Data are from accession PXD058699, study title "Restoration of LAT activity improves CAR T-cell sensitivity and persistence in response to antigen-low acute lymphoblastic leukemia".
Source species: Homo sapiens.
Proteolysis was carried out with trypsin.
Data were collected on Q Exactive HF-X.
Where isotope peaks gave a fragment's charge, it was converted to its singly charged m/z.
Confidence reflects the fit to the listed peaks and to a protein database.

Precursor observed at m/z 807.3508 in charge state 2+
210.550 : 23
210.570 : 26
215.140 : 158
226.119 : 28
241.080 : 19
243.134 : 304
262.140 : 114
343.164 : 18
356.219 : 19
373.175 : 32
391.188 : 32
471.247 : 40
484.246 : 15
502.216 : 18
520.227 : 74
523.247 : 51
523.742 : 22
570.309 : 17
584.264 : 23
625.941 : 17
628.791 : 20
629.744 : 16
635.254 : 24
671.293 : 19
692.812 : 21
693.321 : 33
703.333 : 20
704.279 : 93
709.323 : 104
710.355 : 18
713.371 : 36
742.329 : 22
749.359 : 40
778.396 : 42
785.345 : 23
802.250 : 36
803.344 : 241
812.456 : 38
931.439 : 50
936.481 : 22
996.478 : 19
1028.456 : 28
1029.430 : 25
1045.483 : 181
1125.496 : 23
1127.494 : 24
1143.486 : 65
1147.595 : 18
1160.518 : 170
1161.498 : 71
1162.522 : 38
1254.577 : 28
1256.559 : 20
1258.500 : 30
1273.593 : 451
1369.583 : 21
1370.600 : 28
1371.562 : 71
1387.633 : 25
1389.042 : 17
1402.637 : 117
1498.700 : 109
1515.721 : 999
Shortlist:
#1 IEIDNKVS(+79.97)DEEDK: confident, 99%
PTMs: phosphorylation on S8
Molecular formula: C63H105N16O31P
Monoisotopic mass: 1612.6869 Da
Matched intensity: 54%
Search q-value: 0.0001
Source protein: Centromere protein C (CENPC, Q03188)
Organism: Homo sapiens
Measured neutral mass: 1612.687 Da
Order not fixed by the main ion series: I1-E2, D12-K13
Explained peaks:
| m/z | ion |
|---|---|
| 215.140 | a2 |
| 243.134 | b2 |
| 262.140 | y2 |
| 343.164 | int IDN |
| 356.219 | b3 |
| 373.175 | y3-H2O |
| 391.188 | y3 |
| 471.247 | b4 |
| 502.216 | y4-H2O |
| 520.227 | y4 |
| 523.247 | y9-H3PO4++ |
| 629.744 | y10++ |
| 635.254 | y5 |
| 704.279 | y6-H3PO4 |
| 713.371 | b6 |
| 802.250 | y6 |
| 803.344 | y7-H3PO4 |
| 812.456 | b7 |
| 931.439 | y8-H3PO4 |
| 1029.430 | y8 |
| 1045.483 | y9-H3PO4 |
| 1160.518 | y10-H3PO4 |
| 1254.577 | b11-H3PO4 |
| 1258.500 | y10 |
| 1273.593 | y11-H3PO4 |
| 1371.562 | y11 |
| 1402.637 | y12-H3PO4 |